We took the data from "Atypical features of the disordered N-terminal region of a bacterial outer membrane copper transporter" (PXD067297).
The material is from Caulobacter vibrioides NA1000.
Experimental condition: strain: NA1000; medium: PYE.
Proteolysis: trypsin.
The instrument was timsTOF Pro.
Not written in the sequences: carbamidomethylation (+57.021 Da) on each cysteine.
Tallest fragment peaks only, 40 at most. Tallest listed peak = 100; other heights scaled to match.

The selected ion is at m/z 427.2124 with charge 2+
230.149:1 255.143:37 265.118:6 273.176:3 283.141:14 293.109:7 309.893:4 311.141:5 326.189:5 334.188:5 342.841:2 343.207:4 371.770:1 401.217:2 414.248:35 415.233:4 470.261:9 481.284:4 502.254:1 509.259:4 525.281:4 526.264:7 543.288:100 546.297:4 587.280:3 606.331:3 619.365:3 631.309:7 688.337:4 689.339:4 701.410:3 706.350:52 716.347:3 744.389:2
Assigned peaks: 343.207 y3 +APR, 414.248 y4 +A, 543.288 y5 +E, 706.350 y6 +Y, 311.141 b2 +FY, 255.143 y2-NH3, 525.281 y5-H2O, 526.264 y5-NH3, 688.337 y6-H2O, 283.141 a2
Top hit: FYEAAPR, probability 99%
PTMs: none
Monoisotopic mass: 852.4130 Da
Mass error: -3.2 ppm
Matched intensity: 74%
Bonds covered: 4 of 6
Residues whose order the peaks leave open: A5-R7